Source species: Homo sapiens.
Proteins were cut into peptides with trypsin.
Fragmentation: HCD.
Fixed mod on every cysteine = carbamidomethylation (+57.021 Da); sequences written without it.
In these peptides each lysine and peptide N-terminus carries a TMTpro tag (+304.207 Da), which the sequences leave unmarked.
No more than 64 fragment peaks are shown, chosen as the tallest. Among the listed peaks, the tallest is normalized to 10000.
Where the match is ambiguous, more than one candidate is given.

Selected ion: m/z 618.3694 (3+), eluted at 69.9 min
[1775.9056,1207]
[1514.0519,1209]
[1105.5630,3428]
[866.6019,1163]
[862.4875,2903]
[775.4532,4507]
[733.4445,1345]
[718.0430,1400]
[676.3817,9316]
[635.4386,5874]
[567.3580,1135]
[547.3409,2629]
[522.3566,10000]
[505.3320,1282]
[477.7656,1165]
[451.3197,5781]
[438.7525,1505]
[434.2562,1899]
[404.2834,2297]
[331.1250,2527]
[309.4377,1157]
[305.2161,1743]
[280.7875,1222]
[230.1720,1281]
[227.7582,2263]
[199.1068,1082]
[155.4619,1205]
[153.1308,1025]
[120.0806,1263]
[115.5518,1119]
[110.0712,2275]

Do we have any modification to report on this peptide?
No, none to report.

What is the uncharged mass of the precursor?
Result 1852.086 Da; calc: (m/z − 1.00728) × 3.

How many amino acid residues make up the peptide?
It contains 11 residues.

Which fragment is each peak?
451.3197 y1 +K, 522.3566 y2 +A, 635.4386 y3 +I, 434.2562 b1 +E, 547.3409 b2 +L, 676.3817 b3 +E, 775.4532 b4 +V, 1105.5630 b7 +TND, 505.3320 y2-NH3, 331.1250 int. TND, 305.2161 cleaved tag

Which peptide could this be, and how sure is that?
ELEVTNDIIAK (very high)

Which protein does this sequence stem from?
Centromere-associated protein E (CENPE, Q02224), residues 2410 to 2420.

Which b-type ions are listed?
b1, b2, b3, b4 and b7.